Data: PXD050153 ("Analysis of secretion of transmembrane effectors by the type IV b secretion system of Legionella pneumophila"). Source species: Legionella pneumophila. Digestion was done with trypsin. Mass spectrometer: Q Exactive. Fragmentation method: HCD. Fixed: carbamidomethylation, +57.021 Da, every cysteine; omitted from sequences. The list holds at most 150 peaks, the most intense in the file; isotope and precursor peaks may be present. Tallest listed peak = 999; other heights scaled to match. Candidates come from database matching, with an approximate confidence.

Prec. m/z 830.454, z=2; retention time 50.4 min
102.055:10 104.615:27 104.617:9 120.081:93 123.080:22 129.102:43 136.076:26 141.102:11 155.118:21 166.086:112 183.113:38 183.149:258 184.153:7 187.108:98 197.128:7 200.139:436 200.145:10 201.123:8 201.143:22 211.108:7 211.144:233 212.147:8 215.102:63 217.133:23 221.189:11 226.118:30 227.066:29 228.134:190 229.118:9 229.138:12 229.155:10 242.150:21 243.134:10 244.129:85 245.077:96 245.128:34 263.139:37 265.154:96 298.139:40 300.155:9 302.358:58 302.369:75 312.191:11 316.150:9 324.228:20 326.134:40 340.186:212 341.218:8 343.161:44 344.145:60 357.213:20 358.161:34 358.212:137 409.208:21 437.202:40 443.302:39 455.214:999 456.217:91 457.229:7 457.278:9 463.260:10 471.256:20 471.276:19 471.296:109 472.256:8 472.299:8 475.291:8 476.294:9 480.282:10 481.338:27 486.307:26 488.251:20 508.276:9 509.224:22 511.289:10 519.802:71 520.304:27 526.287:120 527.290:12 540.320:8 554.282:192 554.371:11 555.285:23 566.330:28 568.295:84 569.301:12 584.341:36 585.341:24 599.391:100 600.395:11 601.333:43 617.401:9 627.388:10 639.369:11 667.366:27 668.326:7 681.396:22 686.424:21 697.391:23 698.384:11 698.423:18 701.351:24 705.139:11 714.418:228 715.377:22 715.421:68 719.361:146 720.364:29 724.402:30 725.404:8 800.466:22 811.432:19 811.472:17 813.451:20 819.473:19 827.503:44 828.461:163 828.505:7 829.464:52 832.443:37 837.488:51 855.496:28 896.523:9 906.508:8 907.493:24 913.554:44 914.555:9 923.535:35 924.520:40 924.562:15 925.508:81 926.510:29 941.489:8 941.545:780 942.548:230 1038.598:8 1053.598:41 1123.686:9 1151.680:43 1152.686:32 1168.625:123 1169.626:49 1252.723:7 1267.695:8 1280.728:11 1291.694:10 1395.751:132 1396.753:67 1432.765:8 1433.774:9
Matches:
#1 NIDKPFLLPIEDVF [confident, 99%]
Elemental formula: C80H122N16O22
Calculated mass: 1658.8920 Da
Intensity explained: 62%
Backbone bonds with an ion: 11 of 13
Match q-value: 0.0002
Protein's organism: Legionella pneumophila
Cleavage: one end was not made by the enzyme
Order not fixed by the main ion series: N1-I2, P5-F6
Annotated peaks:
E immonium: 102.055
F immonium: 120.081
y1: 166.086
a2: 200.139
a2 isotope: 201.143
b2-NH3: 211.108
b2: 228.134
b2 isotope: 229.138
y2: 265.154
int LLP: 324.228
b3-NH3: 326.134
int PIE: 340.186
b3: 343.161
int EDV: 344.145
int IDK: 357.213
int IED: 358.161
int PFL: 358.212
int PIED: 455.214
int PIED isotope: 456.217
int IEDV: 457.229
b4: 471.256
b8++: 471.276
int PFLL: 471.296
b4 isotope: 472.256
int PFLL isotope: 472.299
int KPFL: 486.307
int DKPF: 488.251
y4: 509.224
b9-NH3++: 511.289
b9++: 519.802
b9++ isotope: 520.304
int PIEDV: 554.282
int PIEDV isotope: 555.285
b12++: 698.384
y6-H2O: 701.351
b6: 715.377
y6: 719.361
y6 isotope: 720.364
a7: 800.466
b7-NH3: 811.432
b7: 828.461
b7 isotope: 829.464
y7: 832.443
a8: 913.554
a8 isotope: 914.555
b8-H2O: 923.535
b8-NH3: 924.520
b8: 941.545
b8 isotope: 942.548
b9: 1038.598
a10: 1123.686
b10: 1151.680
b10 isotope: 1152.686
a11: 1252.723
b11: 1280.728
b12: 1395.751
b12 isotope: 1396.753
y12: 1432.765
y12 isotope: 1433.774